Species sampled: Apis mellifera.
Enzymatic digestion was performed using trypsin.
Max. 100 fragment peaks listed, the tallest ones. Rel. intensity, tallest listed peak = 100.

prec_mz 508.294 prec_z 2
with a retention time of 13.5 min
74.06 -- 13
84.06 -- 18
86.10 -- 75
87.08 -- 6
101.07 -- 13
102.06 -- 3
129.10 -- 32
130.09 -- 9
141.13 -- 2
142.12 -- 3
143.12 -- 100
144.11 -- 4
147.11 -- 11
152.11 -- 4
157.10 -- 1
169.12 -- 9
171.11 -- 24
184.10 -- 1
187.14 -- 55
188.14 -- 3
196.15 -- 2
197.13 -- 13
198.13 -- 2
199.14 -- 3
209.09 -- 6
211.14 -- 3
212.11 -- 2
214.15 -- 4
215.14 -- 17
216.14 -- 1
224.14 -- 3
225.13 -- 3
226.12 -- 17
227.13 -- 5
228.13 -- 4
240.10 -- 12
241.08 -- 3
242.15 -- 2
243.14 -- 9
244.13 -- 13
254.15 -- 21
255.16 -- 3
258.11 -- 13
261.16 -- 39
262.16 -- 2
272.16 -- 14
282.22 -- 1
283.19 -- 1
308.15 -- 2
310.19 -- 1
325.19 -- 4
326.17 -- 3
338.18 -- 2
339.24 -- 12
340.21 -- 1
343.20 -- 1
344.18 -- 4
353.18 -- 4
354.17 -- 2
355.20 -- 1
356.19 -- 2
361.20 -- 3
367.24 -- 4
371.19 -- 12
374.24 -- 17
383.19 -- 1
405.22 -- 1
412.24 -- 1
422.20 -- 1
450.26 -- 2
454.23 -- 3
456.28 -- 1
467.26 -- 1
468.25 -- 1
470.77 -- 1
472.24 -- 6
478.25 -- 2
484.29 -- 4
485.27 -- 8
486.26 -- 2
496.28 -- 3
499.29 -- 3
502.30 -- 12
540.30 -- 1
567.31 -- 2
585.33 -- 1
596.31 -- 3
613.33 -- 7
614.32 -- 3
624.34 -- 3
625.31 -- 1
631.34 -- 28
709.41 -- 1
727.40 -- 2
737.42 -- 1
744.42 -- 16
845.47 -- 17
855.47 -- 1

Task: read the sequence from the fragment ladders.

Precursor: m/z 508.294; charge: 2+; neutral mass: 1014.573 Da.

Stepping through the y ions from the C-terminus, beginning from water plus a proton (19.018):
y1 147.11: +128.09 = K
y2 261.16: +114.05 = N
y3 374.24: +113.08 = L/I
y4 502.30: +128.06 = Q
y5 631.34: +129.04 = E
y6 744.42: +113.08 = L/I
y7 845.47: +101.05 = T
From the last y ion to the whole peptide (MH+): 170.11 = a gap that could be A + V, or G + L/I

In the b series, reading runs from the N-terminus and begins at a proton (1.007):
b2 171.11: +170.10 = a gap that could be A + V, or G + L/I
b3 272.16: +101.05 = T

Combined: {170.10}TLEQLNK. These steps give only the mass of each gap. L = Leu or Ile.

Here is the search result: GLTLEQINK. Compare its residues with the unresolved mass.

GL accounts for the 170.10 gap (calc. 170.106).
Total: 1014.571 Da calculated, 1014.573 Da from the precursor.

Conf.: almost certain, 99%
Annotated peaks: 74.06: imm T; 86.10: imm L/I; 101.07: imm Q; 102.06: imm E; 129.10: y1-18; 143.12: a2; 147.11: y1; 171.11: b2; 187.14: int LT-28; 197.13: int LT-18; 214.15: int QI-28; 215.14: int LT; 228.13: int IN; 240.10: int EQ-18; 242.15: int QI; 243.14: y4-17^2; 244.13: y2-17; 254.15: b3-18; 258.11: int EQ; 261.16: y2; 262.16: y2 13C; 272.16: b3; 326.17: int TLE-18; 344.18: int TLE; 353.18: int LEQ-18; 356.19: int QIN; 367.24: b4-18; 371.19: int LEQ; 374.24: y3; 470.77: y8-18^2; 472.24: int TLEQ; 484.29: y4-18; 485.27: y4-17; 486.26: y4-17 13C; 496.28: b5-18; 499.29: precursor-18^2; 502.30: y4; 613.33: y5-18; 614.32: y5-17; 624.34: b6-18; 625.31: b6-17; 631.34: y5; 727.40: y6-17; 737.42: b7-18; 744.42: y6; 845.47: y7